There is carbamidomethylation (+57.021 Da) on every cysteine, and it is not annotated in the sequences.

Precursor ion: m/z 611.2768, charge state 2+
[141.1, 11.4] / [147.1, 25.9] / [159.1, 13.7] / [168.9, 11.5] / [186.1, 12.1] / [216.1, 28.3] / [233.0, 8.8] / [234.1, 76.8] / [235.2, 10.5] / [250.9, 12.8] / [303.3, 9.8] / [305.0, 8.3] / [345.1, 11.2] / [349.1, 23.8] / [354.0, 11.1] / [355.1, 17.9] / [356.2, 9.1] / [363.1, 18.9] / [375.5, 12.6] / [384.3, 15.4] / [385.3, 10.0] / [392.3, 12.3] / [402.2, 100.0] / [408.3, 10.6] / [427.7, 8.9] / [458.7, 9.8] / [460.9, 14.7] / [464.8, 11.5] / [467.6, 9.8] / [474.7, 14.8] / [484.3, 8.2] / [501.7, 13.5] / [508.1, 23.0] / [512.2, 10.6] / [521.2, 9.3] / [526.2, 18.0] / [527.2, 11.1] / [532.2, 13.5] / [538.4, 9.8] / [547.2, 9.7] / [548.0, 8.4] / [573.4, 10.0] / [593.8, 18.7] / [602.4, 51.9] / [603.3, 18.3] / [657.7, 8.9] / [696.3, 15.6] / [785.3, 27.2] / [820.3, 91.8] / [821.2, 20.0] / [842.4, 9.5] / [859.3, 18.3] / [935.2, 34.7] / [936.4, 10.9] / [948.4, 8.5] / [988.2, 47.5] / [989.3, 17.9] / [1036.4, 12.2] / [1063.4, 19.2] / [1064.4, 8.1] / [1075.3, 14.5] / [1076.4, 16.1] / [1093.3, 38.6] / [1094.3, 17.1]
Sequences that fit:
1. KGTN[Deamidated]YMYESK (confident)
Monoisotopic mass: 1220.5383 Da
Mass error: +0.6 ppm
Explained intensity: 57%
Cleavages seen: 8 of 9
Labelled peaks: y1 (147.1), y2 (234.1), y3 (363.1), y4 (526.2), y6 (820.3), y7 (935.2), y8 (1036.4), y9 (1093.3), b2 (186.1), b4 (402.2), b6 (696.3), b7 (859.3), b8 (988.2), y2-H2O (216.1), y3-H2O (345.1), y9-NH3 (1076.4), b5-H2O or y9^2 (547.2), parent-H2O^2 (602.4), y6 M+1 (821.2), y7 M+1 (936.4), b8 M+1 (989.3), y9 M+1 (1094.3)

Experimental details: The sample was sourced from Filifactor alocis. Proteins were digested with trypsin. Spectra were acquired by HCD fragmentation; the instrument was Orbitrap Fusion. Low-resolution MS/MS; allow 0.5 m/z on fragment masses.